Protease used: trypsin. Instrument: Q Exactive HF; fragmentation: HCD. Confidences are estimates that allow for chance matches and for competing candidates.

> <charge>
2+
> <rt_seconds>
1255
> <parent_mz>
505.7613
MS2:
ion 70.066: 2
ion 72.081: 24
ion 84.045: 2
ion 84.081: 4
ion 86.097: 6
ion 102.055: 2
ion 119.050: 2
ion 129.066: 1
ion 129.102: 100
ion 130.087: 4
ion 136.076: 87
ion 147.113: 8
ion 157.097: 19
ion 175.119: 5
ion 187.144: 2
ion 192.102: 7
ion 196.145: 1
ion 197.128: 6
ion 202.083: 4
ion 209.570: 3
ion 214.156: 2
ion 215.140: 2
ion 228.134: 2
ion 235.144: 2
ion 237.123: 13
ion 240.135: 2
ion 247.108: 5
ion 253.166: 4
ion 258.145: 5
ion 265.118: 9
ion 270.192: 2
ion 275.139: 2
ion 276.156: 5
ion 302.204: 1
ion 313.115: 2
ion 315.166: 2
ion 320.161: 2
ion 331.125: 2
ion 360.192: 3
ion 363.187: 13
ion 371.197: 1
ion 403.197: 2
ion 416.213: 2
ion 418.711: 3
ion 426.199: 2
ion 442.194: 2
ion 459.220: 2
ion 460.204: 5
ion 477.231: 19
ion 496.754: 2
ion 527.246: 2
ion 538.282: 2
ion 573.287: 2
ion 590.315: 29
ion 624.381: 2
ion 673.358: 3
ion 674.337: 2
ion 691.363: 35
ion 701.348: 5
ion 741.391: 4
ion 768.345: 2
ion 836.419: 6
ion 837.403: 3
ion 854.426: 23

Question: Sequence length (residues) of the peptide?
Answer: The peptide has 9 residues.

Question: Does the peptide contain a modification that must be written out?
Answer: No, none to report.

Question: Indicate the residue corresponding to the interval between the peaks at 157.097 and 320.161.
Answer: gap=163.064; residue=tyrosine (Y); residue mass=163.063

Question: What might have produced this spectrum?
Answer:
1) GVYTLNSEK (confidence 99%)

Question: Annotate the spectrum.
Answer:
72.08,immonium V
84.05,immonium E-18
84.08,immonium K-17
86.10,immonium L/I
102.06,immonium E
129.10,a2
130.09,y1-17
136.08,immonium Y
147.11,y1
157.10,b2
187.14,internal TL-28
197.13,internal TL-18
202.08,internal NS
215.14,internal TL
228.13,internal LN
237.12,internal YT-28
247.11,internal YT-18
258.15,y2-18
265.12,internal YT
276.16,y2
313.12,internal NSE-18
315.17,internal LNS
320.16,b3
331.13,internal NSE
363.19,y3
403.20,b4-18
416.21,internal TLNS
418.71,y7-18^2+
459.22,y4-18
460.20,y4-17
477.23,y4
496.75,parent-18^2+
573.29,y5-17
590.32,y5
673.36,y6-18
674.34,y6-17
691.36,y6
836.42,y7-18
837.40,y7-17
854.43,y7

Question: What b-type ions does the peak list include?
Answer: b2 and b3.

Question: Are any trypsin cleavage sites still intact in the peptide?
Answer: None present.

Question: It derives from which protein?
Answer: Haptoglobin (A0A452S2W8, Ursus americanus), residues 63 to 71; it is shared, with other genes numbering 1.